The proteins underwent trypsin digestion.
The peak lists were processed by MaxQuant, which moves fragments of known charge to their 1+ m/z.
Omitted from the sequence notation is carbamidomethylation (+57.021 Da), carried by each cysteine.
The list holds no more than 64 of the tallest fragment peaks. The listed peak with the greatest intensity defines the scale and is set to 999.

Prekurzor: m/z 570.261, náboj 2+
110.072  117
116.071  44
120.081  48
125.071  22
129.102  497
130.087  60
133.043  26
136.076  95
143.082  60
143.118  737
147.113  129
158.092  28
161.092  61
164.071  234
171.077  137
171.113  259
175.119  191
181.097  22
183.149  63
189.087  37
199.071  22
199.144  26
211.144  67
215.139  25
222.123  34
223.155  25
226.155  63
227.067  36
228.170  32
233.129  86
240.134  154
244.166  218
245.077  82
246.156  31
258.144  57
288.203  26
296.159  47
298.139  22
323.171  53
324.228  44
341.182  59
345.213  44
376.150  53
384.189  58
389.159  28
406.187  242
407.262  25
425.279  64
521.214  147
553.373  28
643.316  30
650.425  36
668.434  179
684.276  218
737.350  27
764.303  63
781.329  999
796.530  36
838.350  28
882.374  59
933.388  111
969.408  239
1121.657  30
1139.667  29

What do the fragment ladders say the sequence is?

The neutral mass calculated from the precursor m/z 570.261 and charge 2+ is 1138.507 Da.

y ladder, read from the C-terminal end, beginning with water plus a proton (19.018):
y1 175.119: +156.101 = R
y2 246.156: +71.037 = A
y3 406.187: +160.031 = C(+57.02)
y4 521.214: +115.027 = D
y5 684.276: +163.062 = Y
y6 781.329: +97.053 = P
y7 882.374: +101.045 = T
y8 969.408: +87.034 = S
MH+ exceeds the last y ion by 170.11, corresponding to tentatively A + V, or G + L/I, order unknown

b ions: N-terminus first, starting mass one proton (1.007):
b2 171.113: +170.106 = tentatively A + V, or G + L/I, order unknown
b3 258.144: +87.031 = S

Result: [170.106]STPYDCAR, incomplete where a mass is shown.

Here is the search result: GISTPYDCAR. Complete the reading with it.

The gap of 170.106 is GI, calculated 170.106.
Peptide mass: 1138.508 Da (calculated).

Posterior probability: 99%
What each peak is: 781.329: y6 | 143.118: a2 | 171.113: b2 | 406.187: y3 | 969.408: y8 | 684.276: y5 | 175.119: y1 | 240.134: b3-18 | 521.214: y4 | 171.077: int ST-18 | 136.076: immonium Y | 764.303: y6-17 | 161.092: int ST-28 | 341.182: b4-18 | 882.374: y7 | 258.144: b3 | 376.150: int PYD | 189.087: int ST | 246.156: y2 | 389.159: y3-17 | 158.092: y1-17 | 133.043: immonium C(cam)